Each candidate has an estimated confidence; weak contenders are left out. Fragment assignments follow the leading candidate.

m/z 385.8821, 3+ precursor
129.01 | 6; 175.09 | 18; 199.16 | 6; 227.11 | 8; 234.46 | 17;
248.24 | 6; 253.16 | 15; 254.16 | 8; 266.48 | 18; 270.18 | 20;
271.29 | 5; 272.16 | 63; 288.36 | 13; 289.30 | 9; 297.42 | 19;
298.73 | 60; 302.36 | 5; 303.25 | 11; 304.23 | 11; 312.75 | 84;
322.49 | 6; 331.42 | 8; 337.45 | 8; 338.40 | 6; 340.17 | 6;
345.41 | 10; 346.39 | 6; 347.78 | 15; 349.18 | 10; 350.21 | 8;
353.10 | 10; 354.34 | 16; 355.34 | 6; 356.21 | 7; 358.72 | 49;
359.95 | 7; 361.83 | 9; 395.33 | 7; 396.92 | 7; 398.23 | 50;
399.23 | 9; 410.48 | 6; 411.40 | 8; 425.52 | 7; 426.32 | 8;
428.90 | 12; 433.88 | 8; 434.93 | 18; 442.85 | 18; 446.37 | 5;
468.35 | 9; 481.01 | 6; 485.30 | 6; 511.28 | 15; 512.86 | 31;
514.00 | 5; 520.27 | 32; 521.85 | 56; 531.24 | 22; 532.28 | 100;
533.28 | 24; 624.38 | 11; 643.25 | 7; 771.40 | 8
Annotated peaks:
* 175.09 = y1+ +R
* 272.16 = y2+ +P
* 532.28 = y4+ +M(+15.99)I
* 331.42 = y5++ +E
* 521.85 = y8++ +RQP
* 270.18 = b2+ +IR
* 398.23 = b3+ +Q
* 248.24 = b4++ +P
* 624.38 = b5+ +E
* 312.75 = b5++
* 771.40 = b6+ +M(+15.99)
* 442.85 = b7++ +I
* 253.16 = b2-NH3+
* 433.88 = b7-H2O++
* 399.23 = b3+ isotope
* 533.28 = y4+ isotope
Candidate: IRQPEM(+15.99)IPR
How sure: firm, 99%
Mods: oxidation on M6; Chemical formula: C49H86N16O14S; Theoretical neutral mass: 1154.6230 Da; Error: +1.3 ppm; Matched intensity: 46%; Backbone bonds with an ion: 8 of 8; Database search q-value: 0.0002; Protein: MORC family CW-type zinc finger protein 3 (MORC3, Q14149); Organism: Homo sapiens; Neutral mass: 1154.624 Da

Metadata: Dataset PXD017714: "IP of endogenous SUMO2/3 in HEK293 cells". Sample species: Homo sapiens. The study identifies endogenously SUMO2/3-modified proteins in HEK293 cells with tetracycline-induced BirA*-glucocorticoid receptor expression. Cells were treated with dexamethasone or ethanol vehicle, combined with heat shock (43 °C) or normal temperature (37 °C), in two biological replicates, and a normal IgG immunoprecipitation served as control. The sample: strain: HEK293 Flp-In T-REx; material: cells; genotype: tetracycline-inducible BirA*-glucocorticoid receptor (wild type GR); treatment: vehicle (ethanol); time: 2 h; temperature: 37 °C (no heat shock); extract: SUMO2/3 immunoprecipitation. Proteins were subjected to digestion with trypsin. Peptides were fragmented with CID and the spectra were recorded on LTQ Orbitrap Elite. The fragment scans are low resolution (about ±0.5 m/z).